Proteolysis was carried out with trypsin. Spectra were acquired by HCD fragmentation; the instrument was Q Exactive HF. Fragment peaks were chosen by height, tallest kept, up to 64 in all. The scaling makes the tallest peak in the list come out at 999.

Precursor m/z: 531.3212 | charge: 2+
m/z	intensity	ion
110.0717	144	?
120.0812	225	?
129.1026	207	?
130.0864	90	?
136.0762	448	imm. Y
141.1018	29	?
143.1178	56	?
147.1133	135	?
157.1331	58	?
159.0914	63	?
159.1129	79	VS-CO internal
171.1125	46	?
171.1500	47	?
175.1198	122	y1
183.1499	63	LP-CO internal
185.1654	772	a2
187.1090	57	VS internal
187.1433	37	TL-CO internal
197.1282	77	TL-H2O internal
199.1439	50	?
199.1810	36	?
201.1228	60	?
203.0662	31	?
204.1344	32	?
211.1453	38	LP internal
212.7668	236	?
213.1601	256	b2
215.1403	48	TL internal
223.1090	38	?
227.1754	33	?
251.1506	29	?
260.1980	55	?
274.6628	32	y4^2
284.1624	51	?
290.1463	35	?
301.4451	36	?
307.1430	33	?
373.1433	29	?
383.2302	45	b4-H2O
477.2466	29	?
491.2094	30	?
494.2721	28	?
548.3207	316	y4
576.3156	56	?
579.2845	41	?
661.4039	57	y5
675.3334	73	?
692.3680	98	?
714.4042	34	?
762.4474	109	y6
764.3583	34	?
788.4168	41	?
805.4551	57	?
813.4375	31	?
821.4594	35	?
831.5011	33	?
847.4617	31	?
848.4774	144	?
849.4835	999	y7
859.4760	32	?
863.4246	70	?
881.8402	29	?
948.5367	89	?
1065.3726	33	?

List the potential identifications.
IVSTLPYIR
Confidence: confident, 99%

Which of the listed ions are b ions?
b2.

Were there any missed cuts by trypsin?
Missed cleavages: none.